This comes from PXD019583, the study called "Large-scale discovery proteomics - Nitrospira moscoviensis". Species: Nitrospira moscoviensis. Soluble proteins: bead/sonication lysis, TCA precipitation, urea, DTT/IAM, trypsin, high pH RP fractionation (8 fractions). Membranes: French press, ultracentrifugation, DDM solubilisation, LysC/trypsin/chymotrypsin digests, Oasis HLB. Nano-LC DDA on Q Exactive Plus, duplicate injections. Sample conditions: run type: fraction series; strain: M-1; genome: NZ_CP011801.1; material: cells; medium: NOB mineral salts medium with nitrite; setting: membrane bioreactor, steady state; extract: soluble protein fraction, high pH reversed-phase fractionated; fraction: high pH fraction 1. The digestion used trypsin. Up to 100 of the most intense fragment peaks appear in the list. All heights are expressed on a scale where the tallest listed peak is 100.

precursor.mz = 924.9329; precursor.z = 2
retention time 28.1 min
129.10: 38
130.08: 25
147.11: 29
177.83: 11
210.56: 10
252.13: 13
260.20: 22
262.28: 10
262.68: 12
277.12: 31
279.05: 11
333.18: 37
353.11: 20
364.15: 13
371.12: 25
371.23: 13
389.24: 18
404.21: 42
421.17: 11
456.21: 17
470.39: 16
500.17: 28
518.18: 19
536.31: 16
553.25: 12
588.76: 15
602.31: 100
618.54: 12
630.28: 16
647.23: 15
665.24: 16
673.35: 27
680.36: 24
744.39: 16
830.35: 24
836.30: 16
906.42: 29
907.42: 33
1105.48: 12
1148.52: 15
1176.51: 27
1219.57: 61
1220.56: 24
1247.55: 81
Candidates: {"SQREEAEFQAAPTAGEK": "confident"}
Mods: none
Chemical formula: C77H121N23O30
Calculated mass: 1847.8650 Da
Share of listed intensity explained: 59%
Bond coverage: 8 of 16
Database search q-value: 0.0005
From protein: Small ribosomal subunit protein uS2 (rpsB, A0A0K2GB56)
Species: Nitrospira moscoviensis
Precursor neutral mass: 1847.851 Da
Residues whose order the peaks leave open: S1-E5, A6-E7, F8-Q9, P12-T13, G15-E16
Peak annotations: y1 at 147.11; y3 at 333.18; y4 at 404.21; y6 at 602.31; y7 at 673.35; y8 at 744.39; y12 at 1219.57; b5 at 630.28; b7 at 830.35; b9 at 1105.48; b9^2+ at 553.25; b10 at 1176.51; b10^2+ at 588.76; b11 at 1247.55; y1-H2O at 129.10; y1-NH3 at 130.08; a10 at 1148.52; int. EF at 277.12; int. PTAGE at 456.21